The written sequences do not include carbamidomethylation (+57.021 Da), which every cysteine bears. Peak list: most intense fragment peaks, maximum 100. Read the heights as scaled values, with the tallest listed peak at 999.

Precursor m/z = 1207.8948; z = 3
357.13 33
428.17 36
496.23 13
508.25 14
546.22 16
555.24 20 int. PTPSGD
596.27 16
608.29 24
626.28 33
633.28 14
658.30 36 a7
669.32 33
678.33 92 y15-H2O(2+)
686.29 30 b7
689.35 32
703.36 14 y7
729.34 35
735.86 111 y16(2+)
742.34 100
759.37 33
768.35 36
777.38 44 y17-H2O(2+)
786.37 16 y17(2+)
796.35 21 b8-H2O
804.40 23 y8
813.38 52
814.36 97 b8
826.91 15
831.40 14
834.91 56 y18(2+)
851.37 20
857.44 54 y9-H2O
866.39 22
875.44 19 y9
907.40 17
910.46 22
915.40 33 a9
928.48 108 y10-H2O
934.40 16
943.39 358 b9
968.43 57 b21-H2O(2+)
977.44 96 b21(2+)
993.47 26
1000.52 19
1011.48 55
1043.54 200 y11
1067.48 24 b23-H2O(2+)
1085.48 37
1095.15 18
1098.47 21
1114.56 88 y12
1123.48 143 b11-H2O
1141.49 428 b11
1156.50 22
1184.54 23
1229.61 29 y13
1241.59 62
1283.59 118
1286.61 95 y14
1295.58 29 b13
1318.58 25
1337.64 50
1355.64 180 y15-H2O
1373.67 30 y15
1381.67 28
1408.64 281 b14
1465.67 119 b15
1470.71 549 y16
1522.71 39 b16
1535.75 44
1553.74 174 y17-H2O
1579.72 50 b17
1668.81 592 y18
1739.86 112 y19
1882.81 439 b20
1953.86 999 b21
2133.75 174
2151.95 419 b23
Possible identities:
#1 AYGAEGHQEPTPGLGGGSTDAPTPSGDAPAATTTDAKAP	0.99
Modifications: none
Molecular formula: C152H233N43O60
Theoretical neutral mass: 3620.6503 Da
Precursor error: +3.4 ppm
Matched intensity: 82%
Bonds covered: 21 of 38

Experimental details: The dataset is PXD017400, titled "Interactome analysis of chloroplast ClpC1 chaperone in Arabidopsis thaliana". Material from Arabidopsis thaliana was analysed. Sample conditions: material: rosette leaf, StrepTactin affinity eluate. Proteins were digested with trypsin. Spectrometer: Q Exactive.